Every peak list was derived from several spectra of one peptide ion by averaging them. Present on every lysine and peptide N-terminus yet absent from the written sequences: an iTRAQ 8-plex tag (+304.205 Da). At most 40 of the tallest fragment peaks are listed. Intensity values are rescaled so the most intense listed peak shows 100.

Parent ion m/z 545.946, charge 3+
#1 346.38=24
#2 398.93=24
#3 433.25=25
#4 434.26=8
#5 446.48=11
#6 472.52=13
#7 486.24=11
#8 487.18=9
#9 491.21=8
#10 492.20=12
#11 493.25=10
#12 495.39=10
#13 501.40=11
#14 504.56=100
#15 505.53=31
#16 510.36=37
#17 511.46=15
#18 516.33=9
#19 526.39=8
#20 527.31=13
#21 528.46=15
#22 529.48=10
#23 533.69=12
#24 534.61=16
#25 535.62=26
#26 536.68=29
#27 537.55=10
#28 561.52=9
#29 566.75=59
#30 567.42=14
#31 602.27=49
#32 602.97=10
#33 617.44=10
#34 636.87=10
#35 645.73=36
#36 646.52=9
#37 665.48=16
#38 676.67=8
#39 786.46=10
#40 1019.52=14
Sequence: EN[Deamidated]GVDAQIASGGGR
Probability: 0.80
Alternative assignments: ENGVDAQ[Deamidated]IASGGGR, 0.10
These differ only in where the modification sits.
From protein: 2,3-bisphosphoglycerate-independent phosphoglycerate mutase 1 (PGM1, O04499)
Peak identities for the first candidate:
346.38	y4
433.25	y5
504.56	y6
617.44	y7
1019.52	b7
510.36	b7^2
566.75	b8^2
645.73	b10^2
486.24	y6-H2O
501.40	b7-H2O^2
636.87	b10-H2O^2
665.48	b11-H2O^2
602.27	y13^2 or b9^2
505.53	y6 iso1

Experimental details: The sample derives from Arabidopsis thaliana. The fragmentation method was CID. Expect fragment mass errors of up to 0.5 m/z.